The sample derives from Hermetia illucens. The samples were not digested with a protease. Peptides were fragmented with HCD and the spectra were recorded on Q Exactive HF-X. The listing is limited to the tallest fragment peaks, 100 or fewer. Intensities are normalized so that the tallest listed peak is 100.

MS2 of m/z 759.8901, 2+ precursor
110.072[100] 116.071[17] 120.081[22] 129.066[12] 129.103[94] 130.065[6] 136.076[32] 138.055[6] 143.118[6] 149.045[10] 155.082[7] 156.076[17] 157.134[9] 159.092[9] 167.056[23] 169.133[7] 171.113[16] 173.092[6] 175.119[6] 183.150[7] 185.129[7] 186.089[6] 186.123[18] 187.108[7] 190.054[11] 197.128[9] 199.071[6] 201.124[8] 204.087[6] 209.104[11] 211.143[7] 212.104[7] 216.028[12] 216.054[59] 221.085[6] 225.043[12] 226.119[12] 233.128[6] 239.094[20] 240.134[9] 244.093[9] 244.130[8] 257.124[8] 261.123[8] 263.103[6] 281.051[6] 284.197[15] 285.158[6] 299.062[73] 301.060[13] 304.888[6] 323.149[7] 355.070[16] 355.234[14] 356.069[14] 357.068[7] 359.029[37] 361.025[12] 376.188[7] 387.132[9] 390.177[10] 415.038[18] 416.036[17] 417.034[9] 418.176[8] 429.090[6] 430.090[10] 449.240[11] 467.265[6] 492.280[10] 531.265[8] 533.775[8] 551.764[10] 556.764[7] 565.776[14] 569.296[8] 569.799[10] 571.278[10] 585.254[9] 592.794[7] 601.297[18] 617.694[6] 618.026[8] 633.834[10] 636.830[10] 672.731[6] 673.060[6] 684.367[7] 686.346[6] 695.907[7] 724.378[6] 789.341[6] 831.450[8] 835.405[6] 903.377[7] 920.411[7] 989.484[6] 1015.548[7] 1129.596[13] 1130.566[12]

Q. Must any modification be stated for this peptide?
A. Negative.

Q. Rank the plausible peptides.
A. GAGADKALFIANHAY
Assignment confidence: 99%

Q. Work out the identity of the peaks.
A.
  110.072 immonium H
  136.076 immonium Y
  120.081 immonium F
  1129.596 b12
  129.066 b2
  390.177 y3
  633.834 b13++
  571.278 b7
  831.450 b9
  257.124 b4
  684.367 b8
  1015.548 b11
  835.405 y7
  186.089 b3

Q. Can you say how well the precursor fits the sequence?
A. Compared with the calculated m/z (759.8886), the error amounts to +2.0 ppm.

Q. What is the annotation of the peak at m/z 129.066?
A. Ion b2 is the peak at m/z 129.066: the first 2 residues (GA), charge 1+.

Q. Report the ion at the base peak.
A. Identity of m/z 110.072: immonium H - the immonium ion of histidine.